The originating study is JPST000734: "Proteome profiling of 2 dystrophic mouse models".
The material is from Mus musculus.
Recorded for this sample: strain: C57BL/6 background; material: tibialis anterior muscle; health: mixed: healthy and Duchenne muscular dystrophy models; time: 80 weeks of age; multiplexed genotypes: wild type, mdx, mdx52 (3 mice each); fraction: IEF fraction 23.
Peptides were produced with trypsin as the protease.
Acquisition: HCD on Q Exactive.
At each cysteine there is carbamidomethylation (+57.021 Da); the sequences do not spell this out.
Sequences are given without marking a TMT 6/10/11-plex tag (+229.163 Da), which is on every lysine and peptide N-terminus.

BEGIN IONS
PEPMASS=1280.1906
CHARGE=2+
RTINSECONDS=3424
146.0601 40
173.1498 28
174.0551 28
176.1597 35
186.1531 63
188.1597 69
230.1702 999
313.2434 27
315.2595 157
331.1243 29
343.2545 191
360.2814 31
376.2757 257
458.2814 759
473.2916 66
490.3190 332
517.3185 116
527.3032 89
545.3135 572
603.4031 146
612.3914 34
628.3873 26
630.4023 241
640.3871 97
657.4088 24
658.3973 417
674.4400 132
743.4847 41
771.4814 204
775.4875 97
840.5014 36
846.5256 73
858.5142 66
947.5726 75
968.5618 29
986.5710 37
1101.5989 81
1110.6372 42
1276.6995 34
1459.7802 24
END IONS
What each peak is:
| m/z | ion |
|---|---|
| 230.1702 | whole tag |
| 315.2595 | a1 |
| 331.1243 | int SQD |
| 343.2545 | b1 |
| 376.2757 | y1 |
| 458.2814 | b2 |
| 473.2916 | y2-17 |
| 490.3190 | y2 |
| 517.3185 | a3 |
| 527.3032 | b3-18 |
| 545.3135 | b3 |
| 603.4031 | y3 |
| 630.4023 | a4 |
| 640.3871 | b4-18 |
| 657.4088 | y4-17 |
| 658.3973 | b4 |
| 674.4400 | y4 |
| 743.4847 | a5 |
| 771.4814 | b5 |
| 775.4875 | y5 |
| 840.5014 | b6-18 |
| 846.5256 | y6 |
| 858.5142 | b6 |
| 947.5726 | y7 |
| 968.5618 | b7-18 |
| 986.5710 | b7 |
| 1101.5989 | b8 |
| 1110.6372 | y8 |
Putative IDs:
* IDSIISQDSAW(kyn)YTATAINK (0.85)
Explained intensity: 92% | Cleavages seen: 16 of 18 | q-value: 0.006 | Species: Mus musculus